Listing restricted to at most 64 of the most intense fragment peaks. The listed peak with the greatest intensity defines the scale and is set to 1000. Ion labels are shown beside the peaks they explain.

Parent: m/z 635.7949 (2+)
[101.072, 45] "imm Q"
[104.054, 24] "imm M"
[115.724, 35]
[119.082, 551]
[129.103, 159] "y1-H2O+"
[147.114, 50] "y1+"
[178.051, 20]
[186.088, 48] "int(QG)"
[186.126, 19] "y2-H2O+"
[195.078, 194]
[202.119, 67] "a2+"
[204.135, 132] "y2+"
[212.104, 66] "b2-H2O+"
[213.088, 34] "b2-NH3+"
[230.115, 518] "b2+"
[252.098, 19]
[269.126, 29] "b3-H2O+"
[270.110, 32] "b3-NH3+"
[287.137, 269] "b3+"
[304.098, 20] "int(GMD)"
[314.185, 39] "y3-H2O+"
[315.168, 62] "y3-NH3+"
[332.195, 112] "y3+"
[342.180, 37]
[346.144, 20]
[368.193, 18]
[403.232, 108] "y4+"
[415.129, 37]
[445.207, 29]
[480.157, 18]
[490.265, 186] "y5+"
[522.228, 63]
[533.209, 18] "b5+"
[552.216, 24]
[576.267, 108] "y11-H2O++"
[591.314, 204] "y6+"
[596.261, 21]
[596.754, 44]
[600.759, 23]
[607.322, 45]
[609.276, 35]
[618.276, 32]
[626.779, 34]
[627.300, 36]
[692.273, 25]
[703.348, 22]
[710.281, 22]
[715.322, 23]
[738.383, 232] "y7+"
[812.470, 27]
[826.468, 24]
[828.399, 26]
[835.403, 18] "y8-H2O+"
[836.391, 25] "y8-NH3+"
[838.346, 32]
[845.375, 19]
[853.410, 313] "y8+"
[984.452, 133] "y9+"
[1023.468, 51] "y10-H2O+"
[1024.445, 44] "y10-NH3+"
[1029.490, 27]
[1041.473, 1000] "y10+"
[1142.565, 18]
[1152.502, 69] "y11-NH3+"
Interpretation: TQGMDFTSAQGK
Est. probability: 0.99
Formula: C52H83N15O20S
Theoretical neutral mass: 1269.5660 Da
Share of listed intensity explained: 73%
Backbone bonds with an ion: 10 of 11
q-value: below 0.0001
Order taken from the database: T1-Q2

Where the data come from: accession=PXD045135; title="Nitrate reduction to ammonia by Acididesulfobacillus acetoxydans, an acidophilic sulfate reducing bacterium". Sample organism: Acididesulfobacillus acetoxydans. Experimental condition: strain: DSM 29876; material: cells; medium: anoxic basal medium with glycerol and yeast extract; time: mid-exponential phase; treatment: nitrate as electron acceptor (20 mM nitrate). Proteins were digested with trypsin. Setup: Orbitrap Exploris 480, HCD.